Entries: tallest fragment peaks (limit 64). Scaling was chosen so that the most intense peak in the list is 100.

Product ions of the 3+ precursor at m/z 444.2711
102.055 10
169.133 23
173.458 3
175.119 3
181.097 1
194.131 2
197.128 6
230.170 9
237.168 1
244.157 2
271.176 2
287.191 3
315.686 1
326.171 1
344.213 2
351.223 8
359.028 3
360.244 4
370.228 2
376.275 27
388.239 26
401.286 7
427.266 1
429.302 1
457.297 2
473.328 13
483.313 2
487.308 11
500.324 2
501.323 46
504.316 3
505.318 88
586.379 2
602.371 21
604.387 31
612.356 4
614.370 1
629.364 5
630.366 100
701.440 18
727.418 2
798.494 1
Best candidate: [TMT6plex]-GTLEPVEK[TMT6plex]
Confidence in the match: near certain
Elemental formula: C54[13C]8H105N11[15N]2O18
Mass error: +0.4 ppm
Bonds covered: 7 of 7
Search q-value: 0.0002
Identified fragments: b4 (630.366) | y2 (505.318) | b3 (501.323) | y3 (604.387) | y1 (376.275) | b2 (388.239) | internal PV-CO (169.133) | a4 (602.371) | y4 (701.440) | a3 (473.328) | y2-H2O (487.308) | immonium E (102.055) | cleaved tag (230.170) | y4++ (351.223) | internal PV (197.128) | a2 (360.244) | b4-H2O (612.356) | b1 (287.191) | y2-H2O++ (244.157) | b2-H2O (370.228) | b3-H2O (483.313) | y3-H2O (586.379) | b5 (727.418) | internal EPV (326.171)

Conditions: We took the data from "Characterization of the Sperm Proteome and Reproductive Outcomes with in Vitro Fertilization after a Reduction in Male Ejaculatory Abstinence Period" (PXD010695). Sample source (organism): Homo sapiens. Experimental condition: material: sperm from semen; clinical group: normal. The digesting enzyme was trypsin. Note that the data were acquired on Orbitrap Fusion with HCD fragmentation.